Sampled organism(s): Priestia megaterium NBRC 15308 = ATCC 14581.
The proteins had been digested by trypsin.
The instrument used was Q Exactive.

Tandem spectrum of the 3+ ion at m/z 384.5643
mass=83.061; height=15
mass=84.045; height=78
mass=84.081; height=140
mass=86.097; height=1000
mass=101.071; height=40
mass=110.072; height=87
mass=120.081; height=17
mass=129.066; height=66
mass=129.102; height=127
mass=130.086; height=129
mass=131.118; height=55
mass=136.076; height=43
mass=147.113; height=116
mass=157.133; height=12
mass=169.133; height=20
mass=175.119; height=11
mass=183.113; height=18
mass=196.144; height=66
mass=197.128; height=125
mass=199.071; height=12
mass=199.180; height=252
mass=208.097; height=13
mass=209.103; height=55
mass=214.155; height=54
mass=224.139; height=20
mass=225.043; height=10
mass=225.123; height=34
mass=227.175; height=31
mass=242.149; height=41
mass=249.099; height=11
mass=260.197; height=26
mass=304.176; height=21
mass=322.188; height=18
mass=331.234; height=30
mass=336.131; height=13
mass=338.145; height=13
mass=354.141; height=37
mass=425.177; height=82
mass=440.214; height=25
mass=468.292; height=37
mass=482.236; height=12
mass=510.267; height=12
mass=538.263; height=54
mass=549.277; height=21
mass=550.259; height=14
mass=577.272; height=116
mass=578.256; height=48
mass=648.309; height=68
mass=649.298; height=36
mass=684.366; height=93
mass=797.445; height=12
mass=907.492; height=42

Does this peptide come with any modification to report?
Nope.

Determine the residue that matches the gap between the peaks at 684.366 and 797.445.
The step is 113.079; leucine or isoleucine (L/I) has residue mass 113.084 and matches it.

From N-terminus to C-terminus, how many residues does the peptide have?
Residue count: 10.

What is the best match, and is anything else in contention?
- LLQISEHAIK, firm, 99%

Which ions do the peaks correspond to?
imm. E-H2O = 84.045 | imm. K-NH3 = 84.081 | imm. L/I = 86.097 | imm. Q = 101.071 | imm. H = 110.072 | y1-H2O = 129.102 | y1-NH3 = 130.086 | y1 = 147.113 | a2 = 199.180 | HA internal = 209.103 | LQ-CO internal = 214.155 | b2 = 227.175 | LQ internal = 242.149 | y2 = 260.197 | HAI internal = 322.188 | y3 = 331.234 | SEH-H2O internal = 336.131 | EHA internal = 338.145 | SEH internal = 354.141 | SEHA internal = 425.177 | y4 = 468.292 | y6 = 684.366 | y7 = 797.445 | y8-H2O = 907.492

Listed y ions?
y1, y2, y3, y4, y6 and y7.

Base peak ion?
Assignment for m/z 86.097: imm. L/I, i.e. the immonium ion of leucine or isoleucine.

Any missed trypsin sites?
Zero missed sites.

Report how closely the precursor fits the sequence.
Against the calculated m/z of 384.5643, the error is +0.1 ppm.